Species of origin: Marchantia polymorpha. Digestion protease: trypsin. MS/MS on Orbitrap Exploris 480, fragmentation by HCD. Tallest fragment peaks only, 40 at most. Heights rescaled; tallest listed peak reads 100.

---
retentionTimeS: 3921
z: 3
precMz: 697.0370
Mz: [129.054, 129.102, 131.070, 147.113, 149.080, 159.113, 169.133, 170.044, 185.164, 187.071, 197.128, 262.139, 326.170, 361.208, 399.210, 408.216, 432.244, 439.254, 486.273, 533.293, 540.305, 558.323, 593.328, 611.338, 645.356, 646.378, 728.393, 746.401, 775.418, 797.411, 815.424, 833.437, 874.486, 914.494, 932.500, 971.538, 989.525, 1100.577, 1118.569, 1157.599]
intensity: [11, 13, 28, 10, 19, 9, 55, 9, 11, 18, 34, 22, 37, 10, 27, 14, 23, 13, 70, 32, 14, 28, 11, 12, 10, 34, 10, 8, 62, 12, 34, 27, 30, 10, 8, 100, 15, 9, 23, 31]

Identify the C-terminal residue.
Lysine (K)

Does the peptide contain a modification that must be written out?
Modifications to report: none.

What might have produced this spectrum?
  KNTTISTSVGEPVEITAVDK	99%

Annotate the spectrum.
971.538 (y9), 486.273 (y9^2), 775.418 (y7), 169.133 (internal-PV-28), 326.170 (internal-EPV), 197.128 (internal-PV), 646.378 (y6), 815.424 (b8-18), 533.293 (y5), 1157.599 (y11), 874.486 (y8), 558.323 (b5), 833.437 (b8), 432.244 (y4), 1118.569 (b11), 262.139 (y2), 187.071 (internal-GE), 989.525 (b10), 540.305 (internal-PVEIT), 408.216 (b8-18^2), 129.102 (y1-18), 439.254 (internal-PVEI), 611.338 (internal-PVEITA), 728.393 (b7-18), 361.208 (y3), 645.356 (b6), 147.113 (y1), 914.494 (b18^2), 1100.577 (y10), 746.401 (b7), 932.500 (b9)

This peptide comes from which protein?
RING-type domain-containing protein (Mp_3g24630, A0AAF6B4E7), residues 656 to 675; the same sequence is also encoded elsewhere (other genes: 1).

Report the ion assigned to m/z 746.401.
At m/z 746.401: b7, corresponding to the first 7 residues (KNTTIST), charge 1+.

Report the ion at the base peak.
What appears at m/z 971.538 is y9, namely the last 9 residues (PVEITAVDK), charge 1+.